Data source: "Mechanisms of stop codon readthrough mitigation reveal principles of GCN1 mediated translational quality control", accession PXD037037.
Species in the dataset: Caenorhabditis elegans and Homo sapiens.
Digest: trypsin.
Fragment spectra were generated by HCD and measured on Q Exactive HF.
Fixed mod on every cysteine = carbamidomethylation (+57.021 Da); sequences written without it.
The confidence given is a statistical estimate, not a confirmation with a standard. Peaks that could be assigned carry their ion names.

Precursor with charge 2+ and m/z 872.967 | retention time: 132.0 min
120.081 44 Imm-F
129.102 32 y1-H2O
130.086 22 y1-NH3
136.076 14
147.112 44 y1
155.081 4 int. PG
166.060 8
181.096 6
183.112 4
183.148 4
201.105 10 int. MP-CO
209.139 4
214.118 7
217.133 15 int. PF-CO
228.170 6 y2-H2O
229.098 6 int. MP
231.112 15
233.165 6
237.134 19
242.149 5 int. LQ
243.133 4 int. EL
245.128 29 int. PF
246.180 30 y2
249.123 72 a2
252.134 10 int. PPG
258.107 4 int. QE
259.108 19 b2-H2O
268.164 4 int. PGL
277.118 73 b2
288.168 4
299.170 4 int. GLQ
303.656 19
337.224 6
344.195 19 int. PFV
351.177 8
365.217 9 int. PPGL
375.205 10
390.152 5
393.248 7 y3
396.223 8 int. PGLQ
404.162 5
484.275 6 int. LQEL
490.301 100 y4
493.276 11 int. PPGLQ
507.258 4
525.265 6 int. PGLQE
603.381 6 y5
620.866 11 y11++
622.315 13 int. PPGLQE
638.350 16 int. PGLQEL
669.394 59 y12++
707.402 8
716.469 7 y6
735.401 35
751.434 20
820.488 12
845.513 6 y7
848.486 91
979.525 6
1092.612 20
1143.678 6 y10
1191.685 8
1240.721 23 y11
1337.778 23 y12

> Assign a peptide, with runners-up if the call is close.
#1 EFMPPGLQELIPFVK [confident]

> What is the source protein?
Serine--tRNA ligase, cytoplasmic (SARS1, P49591, Homo sapiens), residues 458 to 472.

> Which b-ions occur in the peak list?
b2.

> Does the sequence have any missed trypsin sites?
It has none.